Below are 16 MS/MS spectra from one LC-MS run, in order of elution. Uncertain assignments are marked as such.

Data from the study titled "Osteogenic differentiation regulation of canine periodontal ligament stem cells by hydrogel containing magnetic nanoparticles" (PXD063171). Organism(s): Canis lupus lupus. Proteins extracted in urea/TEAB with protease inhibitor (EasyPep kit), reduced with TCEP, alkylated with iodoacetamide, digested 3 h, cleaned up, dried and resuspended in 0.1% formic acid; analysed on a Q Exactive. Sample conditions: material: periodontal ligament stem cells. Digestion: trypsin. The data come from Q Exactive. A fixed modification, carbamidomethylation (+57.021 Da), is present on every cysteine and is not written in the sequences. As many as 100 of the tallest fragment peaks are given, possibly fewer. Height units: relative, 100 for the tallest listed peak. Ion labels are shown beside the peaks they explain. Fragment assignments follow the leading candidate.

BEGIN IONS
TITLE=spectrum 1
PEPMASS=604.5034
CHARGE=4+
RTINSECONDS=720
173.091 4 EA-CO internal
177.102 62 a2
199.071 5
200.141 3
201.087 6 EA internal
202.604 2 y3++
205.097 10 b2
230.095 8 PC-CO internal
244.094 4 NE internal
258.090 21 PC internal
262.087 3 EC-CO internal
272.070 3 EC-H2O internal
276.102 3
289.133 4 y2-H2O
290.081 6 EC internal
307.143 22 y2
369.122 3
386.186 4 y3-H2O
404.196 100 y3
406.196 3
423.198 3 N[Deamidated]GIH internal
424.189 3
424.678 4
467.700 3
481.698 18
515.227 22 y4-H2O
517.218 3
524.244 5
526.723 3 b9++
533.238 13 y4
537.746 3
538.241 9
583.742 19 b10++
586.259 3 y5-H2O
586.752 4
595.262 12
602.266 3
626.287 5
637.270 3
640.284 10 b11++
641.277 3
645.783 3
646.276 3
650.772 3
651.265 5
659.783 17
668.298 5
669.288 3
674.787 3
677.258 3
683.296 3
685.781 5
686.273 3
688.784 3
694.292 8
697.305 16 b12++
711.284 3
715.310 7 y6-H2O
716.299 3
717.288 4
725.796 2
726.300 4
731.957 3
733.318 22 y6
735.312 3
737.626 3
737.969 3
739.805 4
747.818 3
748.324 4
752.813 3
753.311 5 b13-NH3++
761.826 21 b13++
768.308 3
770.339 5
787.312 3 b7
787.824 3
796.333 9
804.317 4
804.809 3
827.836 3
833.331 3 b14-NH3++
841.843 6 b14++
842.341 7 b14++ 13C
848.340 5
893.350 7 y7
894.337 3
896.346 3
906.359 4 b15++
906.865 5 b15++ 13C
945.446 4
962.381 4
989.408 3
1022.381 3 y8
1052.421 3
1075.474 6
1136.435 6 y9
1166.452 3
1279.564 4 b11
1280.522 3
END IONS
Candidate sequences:
  GFN[Deamidated]GIHCQHNINECEAEPCK | 0.90
Elemental formula: C98H147N31O35S3
Intensity explained: 63%

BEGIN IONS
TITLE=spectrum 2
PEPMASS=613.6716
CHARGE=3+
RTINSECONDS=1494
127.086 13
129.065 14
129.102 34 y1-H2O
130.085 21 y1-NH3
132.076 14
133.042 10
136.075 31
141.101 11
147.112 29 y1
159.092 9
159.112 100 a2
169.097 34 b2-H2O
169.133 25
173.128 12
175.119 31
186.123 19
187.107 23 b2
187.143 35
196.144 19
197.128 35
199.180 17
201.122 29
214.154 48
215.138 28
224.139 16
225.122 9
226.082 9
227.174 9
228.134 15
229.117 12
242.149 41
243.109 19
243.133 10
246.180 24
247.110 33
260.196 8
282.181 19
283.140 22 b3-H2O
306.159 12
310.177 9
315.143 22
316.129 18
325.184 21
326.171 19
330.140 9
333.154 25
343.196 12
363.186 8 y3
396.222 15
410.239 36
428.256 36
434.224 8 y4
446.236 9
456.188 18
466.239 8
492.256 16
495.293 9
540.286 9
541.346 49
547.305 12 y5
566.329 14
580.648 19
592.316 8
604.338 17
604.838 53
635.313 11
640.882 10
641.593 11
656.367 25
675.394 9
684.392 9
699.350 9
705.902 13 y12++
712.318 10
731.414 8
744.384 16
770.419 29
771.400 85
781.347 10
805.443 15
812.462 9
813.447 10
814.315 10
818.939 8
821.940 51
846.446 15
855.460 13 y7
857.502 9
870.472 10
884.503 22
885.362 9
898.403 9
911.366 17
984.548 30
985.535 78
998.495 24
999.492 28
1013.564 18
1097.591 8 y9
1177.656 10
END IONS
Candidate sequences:
  SVNQSLLELHK[Carbamyl]LATDK | 0.65

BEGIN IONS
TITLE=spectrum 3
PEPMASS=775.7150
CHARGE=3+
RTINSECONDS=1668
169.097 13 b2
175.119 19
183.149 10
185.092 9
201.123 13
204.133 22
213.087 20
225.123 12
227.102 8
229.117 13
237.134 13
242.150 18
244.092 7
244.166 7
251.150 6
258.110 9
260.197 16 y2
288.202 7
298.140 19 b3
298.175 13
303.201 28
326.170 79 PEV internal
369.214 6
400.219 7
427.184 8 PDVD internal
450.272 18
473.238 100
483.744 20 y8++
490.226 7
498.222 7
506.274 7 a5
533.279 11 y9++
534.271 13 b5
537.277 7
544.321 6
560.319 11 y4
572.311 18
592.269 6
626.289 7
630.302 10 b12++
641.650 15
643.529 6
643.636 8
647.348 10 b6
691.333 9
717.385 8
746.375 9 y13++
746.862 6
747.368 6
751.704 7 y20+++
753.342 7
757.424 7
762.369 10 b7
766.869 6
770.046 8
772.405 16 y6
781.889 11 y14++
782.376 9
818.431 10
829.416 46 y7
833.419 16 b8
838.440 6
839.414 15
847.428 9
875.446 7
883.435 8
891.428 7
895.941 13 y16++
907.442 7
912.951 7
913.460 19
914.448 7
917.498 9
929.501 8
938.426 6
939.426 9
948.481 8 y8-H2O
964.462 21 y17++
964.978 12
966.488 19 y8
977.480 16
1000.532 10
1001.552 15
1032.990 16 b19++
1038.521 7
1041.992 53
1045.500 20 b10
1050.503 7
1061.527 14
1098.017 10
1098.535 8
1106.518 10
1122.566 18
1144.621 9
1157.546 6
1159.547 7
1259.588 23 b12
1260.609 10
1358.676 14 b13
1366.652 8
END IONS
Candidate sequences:
  APEVHLDAPDVDVHGPDWNLK picked at isotope +1 | 0.99
Elemental formula: C104H154N28O33
Intensity explained: 35%

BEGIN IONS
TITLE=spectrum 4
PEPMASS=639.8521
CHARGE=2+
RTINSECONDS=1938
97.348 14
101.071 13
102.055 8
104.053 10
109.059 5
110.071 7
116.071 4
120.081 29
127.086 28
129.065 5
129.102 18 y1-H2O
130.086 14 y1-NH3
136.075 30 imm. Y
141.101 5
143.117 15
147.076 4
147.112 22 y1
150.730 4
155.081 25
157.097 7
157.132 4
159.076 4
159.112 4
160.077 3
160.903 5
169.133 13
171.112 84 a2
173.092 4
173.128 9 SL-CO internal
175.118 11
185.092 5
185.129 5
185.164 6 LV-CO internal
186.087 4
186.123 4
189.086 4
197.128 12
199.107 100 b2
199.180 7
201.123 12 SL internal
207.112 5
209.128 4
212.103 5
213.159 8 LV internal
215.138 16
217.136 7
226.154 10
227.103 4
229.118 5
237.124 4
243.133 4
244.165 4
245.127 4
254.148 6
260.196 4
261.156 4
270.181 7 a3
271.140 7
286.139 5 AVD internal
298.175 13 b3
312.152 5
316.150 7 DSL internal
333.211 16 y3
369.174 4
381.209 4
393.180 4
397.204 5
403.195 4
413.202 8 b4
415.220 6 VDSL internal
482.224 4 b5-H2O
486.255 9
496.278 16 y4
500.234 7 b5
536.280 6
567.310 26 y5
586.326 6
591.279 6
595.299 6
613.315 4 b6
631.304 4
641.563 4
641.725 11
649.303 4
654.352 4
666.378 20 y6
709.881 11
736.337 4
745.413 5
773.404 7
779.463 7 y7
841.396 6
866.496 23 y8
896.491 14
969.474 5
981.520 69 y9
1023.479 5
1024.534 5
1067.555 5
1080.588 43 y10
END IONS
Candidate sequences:
  [Delta:H(2)C(2)]-TAVDSLVAYSVK | 0.75

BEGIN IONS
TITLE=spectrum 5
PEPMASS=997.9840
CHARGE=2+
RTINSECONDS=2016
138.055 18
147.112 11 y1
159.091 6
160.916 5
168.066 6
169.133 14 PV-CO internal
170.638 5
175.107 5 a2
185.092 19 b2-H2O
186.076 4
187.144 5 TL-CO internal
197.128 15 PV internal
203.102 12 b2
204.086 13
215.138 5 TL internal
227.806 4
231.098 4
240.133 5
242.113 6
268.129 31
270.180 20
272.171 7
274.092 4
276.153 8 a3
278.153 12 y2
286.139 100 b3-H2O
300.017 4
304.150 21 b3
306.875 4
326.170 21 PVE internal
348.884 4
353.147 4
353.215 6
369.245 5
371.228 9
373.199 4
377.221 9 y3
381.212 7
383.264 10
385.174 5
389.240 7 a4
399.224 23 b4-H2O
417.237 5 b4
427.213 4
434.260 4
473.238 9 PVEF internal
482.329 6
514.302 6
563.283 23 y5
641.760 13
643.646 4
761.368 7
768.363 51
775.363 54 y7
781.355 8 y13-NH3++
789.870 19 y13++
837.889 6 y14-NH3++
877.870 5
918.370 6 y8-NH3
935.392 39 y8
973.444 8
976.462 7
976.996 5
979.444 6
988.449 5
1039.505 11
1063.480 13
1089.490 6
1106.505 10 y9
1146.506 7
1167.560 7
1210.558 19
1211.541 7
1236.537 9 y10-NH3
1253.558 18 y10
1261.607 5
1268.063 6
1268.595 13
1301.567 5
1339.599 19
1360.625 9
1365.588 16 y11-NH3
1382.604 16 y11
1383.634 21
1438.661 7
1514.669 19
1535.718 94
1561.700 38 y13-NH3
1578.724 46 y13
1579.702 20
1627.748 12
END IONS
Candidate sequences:
  TTTLPVEFK[Carbamyl]CPDGEVMK | 0.90
Elemental formula: C86H139N21O29S2
Intensity explained: 49%

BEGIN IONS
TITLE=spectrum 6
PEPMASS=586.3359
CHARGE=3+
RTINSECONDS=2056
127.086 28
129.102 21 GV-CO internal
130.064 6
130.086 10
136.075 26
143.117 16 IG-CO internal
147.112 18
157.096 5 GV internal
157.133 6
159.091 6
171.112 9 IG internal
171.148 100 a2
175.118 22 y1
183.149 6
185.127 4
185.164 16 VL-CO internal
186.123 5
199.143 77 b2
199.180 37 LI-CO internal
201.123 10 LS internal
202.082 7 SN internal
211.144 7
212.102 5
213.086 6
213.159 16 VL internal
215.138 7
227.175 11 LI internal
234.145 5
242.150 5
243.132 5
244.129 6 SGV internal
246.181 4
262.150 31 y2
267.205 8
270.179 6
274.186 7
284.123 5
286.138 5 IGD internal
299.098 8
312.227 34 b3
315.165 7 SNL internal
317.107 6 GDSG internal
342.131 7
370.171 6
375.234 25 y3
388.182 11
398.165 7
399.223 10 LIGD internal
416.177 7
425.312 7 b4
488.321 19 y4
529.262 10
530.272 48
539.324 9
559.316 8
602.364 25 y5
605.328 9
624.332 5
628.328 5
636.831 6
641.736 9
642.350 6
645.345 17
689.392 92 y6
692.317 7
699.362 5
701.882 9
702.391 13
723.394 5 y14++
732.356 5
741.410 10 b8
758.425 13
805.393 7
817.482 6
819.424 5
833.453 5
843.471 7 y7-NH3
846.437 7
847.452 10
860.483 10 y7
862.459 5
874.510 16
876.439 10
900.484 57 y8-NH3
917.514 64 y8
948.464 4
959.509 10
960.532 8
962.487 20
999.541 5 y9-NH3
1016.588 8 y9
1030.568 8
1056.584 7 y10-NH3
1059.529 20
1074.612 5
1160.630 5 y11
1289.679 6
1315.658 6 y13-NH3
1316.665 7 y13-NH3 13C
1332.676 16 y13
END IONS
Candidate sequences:
  VVLIGDSGVGK[Carbamyl]SNLLSR | 0.90
Elemental formula: C75H133N23O25
Intensity explained: 59%

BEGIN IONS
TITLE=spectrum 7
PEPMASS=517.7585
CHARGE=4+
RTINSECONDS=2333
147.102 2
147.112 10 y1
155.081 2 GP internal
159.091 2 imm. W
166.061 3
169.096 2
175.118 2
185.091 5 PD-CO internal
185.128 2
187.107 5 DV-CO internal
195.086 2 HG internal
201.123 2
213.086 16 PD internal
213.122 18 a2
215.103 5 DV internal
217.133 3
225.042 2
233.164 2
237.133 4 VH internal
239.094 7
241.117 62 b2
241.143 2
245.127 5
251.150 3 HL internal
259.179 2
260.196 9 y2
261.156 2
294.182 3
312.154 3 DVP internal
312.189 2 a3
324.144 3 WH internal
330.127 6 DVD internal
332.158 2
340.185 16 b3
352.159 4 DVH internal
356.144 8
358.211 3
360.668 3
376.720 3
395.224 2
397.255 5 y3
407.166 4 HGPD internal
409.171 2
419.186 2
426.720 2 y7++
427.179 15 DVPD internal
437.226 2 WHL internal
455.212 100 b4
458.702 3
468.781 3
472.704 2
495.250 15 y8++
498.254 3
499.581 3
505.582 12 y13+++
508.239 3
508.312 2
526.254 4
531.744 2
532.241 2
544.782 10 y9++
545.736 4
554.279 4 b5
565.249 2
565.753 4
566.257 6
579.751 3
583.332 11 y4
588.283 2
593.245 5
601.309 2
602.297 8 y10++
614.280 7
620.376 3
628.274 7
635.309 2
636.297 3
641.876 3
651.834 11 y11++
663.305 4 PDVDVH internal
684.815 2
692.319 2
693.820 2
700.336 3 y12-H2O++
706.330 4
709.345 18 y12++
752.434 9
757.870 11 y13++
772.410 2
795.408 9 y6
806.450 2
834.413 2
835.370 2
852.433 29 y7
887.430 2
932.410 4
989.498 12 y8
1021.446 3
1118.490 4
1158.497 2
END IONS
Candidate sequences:
  [Delta:H(2)C(2)]-VDVDVPDVDVHGPDWHLK | 0.90
Intensity explained: 71%

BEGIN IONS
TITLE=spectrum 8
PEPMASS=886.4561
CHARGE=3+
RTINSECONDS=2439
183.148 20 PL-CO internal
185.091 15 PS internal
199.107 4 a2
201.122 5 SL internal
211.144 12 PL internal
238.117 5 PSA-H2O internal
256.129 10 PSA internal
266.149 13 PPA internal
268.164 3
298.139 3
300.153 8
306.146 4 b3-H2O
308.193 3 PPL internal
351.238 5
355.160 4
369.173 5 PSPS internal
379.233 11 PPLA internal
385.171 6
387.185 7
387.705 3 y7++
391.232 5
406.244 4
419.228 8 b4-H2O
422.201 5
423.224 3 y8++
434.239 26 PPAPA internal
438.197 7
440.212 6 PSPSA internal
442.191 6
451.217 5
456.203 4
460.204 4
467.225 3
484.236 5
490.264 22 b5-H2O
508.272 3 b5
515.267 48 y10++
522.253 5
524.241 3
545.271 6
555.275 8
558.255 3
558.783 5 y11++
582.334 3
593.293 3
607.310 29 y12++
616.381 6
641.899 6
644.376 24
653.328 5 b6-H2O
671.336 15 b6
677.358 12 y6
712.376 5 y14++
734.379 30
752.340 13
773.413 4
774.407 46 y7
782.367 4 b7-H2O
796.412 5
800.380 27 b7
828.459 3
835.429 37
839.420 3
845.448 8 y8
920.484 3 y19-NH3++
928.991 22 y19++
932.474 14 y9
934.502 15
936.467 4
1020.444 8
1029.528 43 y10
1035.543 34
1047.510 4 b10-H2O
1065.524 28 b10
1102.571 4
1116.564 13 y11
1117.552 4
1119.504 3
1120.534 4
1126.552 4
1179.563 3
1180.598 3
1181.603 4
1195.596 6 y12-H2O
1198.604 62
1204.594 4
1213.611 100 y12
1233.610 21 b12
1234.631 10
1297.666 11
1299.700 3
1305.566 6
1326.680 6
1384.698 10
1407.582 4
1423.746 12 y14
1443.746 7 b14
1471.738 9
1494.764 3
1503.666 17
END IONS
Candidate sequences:
  EPPLAYEPPAPAPLPSPSAPSLQSSR picked at isotope +1 | 0.90
Elemental formula: C120H186N30O38
Intensity explained: 58%

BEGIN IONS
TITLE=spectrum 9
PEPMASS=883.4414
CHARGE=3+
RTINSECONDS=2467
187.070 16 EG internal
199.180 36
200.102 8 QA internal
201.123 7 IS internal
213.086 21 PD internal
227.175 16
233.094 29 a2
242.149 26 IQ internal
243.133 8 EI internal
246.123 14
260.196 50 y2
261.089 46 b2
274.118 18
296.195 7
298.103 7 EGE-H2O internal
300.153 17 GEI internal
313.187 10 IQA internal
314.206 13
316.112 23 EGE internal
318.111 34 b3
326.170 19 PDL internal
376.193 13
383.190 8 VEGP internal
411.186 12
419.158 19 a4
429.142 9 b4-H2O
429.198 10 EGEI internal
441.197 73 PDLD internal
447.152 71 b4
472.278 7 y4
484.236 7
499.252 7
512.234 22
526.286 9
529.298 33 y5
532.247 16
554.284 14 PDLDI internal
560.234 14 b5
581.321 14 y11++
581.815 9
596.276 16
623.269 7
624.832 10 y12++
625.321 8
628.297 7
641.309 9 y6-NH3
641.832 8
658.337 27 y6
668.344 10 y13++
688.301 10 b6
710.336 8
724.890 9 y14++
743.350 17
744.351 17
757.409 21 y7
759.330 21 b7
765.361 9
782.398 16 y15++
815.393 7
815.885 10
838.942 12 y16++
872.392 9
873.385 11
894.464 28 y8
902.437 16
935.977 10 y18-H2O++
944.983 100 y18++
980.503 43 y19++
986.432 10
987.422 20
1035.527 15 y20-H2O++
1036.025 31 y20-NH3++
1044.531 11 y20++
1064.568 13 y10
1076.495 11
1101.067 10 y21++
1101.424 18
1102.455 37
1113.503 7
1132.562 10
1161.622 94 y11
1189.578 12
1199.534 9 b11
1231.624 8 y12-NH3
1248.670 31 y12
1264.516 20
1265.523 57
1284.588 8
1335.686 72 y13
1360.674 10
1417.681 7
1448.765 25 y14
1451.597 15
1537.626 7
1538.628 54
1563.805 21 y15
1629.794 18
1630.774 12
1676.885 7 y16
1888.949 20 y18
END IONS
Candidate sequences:
  MEGEIQAPDLDISSPGIHVEGPDIK picked at isotope +1 | 0.99
Elemental formula: C114H183N29O41S
Intensity explained: 65%

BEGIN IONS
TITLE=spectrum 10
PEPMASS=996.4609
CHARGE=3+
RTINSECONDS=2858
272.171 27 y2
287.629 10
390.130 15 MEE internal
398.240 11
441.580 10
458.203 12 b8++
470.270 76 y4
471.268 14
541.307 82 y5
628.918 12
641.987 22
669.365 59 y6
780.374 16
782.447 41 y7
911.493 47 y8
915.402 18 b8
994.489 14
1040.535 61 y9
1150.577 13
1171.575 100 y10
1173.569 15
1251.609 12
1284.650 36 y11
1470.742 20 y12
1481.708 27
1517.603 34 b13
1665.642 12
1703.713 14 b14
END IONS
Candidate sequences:
  VNKEEEADENETEWLMEEIQAPTPR | 0.90
Elemental formula: C126H195N33O49S
Intensity explained: 77%

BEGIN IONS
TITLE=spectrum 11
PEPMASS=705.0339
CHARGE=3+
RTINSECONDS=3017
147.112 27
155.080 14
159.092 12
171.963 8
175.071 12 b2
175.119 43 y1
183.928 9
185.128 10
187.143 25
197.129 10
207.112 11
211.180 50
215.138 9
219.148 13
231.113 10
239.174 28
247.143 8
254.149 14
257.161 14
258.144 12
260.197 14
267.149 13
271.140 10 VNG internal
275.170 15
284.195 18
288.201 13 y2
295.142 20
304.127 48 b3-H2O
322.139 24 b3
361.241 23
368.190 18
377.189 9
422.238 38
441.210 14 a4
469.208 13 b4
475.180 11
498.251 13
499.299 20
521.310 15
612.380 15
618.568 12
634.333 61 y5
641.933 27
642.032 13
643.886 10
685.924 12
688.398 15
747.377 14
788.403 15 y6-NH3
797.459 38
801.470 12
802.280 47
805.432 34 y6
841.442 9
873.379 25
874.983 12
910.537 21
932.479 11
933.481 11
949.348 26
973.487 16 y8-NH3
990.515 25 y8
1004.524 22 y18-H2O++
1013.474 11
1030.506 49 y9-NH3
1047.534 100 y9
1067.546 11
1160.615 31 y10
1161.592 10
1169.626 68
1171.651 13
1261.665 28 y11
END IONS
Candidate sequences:
  SSFFVNGLTLGGQK[Carbamyl]CSVIR | 0.90
Elemental formula: C92H149N27O28S
Intensity explained: 37%

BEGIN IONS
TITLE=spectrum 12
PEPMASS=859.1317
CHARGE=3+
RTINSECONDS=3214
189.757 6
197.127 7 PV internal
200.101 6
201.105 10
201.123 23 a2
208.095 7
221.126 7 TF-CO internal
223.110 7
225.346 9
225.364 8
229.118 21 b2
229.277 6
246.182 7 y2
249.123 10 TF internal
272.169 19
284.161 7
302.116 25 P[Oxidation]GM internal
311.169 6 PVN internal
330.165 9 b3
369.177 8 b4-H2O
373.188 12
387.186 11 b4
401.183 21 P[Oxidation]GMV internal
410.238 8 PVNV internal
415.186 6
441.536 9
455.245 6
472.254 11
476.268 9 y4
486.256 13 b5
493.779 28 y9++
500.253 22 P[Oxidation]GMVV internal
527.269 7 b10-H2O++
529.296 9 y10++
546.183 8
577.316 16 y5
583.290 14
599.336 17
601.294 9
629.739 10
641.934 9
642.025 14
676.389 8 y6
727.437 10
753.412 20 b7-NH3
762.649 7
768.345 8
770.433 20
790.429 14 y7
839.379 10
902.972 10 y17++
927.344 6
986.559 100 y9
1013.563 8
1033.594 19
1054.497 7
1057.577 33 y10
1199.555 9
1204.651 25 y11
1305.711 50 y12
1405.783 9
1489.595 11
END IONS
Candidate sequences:
  VETGVRKP[Oxidation]GMVVTFAPVNVTTEVK picked at isotope +1 | 0.65
  VETGVRKPGM[Oxidation]VVTFAPVNVTTEVK picked at isotope +1 | 0.25
Localization is not certain.

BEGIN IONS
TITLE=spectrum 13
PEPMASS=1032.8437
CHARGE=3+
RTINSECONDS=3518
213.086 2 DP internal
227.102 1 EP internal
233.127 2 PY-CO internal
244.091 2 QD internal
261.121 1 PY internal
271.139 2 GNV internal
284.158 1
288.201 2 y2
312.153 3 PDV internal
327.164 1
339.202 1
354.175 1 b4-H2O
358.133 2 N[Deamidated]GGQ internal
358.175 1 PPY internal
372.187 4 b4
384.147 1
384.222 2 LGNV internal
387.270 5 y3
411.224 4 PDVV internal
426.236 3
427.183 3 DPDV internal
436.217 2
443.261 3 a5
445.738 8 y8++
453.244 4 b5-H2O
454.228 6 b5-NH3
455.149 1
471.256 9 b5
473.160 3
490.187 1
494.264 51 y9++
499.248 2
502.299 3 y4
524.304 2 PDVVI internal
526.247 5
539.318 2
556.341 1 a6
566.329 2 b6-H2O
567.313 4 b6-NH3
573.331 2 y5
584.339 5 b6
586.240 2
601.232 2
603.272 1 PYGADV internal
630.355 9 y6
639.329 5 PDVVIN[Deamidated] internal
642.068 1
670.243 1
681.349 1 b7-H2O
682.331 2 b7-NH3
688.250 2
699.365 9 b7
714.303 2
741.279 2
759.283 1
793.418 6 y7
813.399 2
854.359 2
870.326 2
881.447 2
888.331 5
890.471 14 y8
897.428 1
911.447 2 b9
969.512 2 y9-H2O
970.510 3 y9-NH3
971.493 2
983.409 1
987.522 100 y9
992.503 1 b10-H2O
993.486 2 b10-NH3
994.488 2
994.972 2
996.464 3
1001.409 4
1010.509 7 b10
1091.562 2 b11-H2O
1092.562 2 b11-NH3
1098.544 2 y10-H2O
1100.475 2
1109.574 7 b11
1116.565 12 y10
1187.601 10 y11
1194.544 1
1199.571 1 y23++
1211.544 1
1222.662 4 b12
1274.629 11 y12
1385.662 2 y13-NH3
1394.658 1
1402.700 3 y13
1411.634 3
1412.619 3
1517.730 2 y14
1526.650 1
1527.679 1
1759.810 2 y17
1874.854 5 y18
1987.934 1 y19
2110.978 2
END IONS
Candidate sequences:
  SLGNVIDPDVVIN[Deamidated]GGQDQSAEPPYGADVLR | 0.98
Elemental formula: C133H210N36O49
Intensity explained: 82%

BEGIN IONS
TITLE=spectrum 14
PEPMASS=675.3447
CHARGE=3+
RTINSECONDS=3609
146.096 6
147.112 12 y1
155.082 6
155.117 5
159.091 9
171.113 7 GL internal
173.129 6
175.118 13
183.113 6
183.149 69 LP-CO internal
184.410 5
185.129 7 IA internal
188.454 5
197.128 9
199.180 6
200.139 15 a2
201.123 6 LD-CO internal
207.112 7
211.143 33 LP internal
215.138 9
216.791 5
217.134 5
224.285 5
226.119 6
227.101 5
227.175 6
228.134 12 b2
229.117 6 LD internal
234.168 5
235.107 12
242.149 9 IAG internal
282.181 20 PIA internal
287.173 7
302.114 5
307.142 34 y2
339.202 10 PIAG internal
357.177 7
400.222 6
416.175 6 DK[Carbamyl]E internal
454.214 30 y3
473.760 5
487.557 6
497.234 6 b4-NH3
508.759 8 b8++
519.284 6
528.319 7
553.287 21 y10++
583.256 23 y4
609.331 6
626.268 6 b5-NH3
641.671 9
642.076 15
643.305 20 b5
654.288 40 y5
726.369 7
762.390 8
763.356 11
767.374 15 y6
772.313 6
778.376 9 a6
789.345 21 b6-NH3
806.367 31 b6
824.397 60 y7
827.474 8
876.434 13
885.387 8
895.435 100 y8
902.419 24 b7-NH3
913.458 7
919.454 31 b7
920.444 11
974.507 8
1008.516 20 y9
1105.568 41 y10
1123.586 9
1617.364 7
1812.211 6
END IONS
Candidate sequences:
  NLDK[Carbamyl]EYLPIAGLAEFCK | 0.85
Elemental formula: C91H142N22O28S
Intensity explained: 70%

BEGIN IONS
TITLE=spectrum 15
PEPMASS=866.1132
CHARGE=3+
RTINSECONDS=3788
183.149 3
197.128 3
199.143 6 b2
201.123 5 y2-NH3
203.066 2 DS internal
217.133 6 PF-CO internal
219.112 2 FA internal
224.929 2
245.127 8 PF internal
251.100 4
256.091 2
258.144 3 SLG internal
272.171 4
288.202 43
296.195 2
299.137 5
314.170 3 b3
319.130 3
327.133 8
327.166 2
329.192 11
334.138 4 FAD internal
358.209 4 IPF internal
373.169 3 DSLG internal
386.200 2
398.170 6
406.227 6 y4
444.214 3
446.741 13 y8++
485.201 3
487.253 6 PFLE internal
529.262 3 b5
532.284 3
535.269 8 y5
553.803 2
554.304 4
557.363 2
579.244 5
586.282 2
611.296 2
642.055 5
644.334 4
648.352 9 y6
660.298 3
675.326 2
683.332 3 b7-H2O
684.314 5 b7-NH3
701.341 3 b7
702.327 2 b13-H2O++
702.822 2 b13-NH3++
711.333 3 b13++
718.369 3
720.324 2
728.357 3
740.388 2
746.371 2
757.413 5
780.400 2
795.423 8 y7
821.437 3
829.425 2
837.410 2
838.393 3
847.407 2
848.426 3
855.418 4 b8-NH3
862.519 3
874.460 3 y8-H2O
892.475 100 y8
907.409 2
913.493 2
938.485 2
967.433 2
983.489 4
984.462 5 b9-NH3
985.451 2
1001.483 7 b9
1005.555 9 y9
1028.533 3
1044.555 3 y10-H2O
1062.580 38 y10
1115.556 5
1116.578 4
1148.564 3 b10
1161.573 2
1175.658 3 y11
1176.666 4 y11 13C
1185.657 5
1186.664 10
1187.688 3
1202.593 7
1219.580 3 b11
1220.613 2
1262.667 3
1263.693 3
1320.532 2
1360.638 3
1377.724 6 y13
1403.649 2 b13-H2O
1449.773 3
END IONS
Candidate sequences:
  VVDNTTAK[Carbamyl]EFADSLGIPFLETSAK | 0.90
Elemental formula: C115H182N28O40
Intensity explained: 55%

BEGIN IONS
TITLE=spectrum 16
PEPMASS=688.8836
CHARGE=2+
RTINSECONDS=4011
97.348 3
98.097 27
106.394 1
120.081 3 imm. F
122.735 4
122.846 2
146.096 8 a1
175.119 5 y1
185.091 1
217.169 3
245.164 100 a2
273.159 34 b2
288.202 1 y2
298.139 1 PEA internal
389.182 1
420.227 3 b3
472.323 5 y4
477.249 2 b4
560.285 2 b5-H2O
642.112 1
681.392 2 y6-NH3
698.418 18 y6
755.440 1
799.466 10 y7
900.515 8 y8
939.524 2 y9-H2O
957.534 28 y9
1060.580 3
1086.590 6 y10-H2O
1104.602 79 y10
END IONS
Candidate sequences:
  [Delta:H(2)C(2)]-FVFGTTPEAILR | 0.75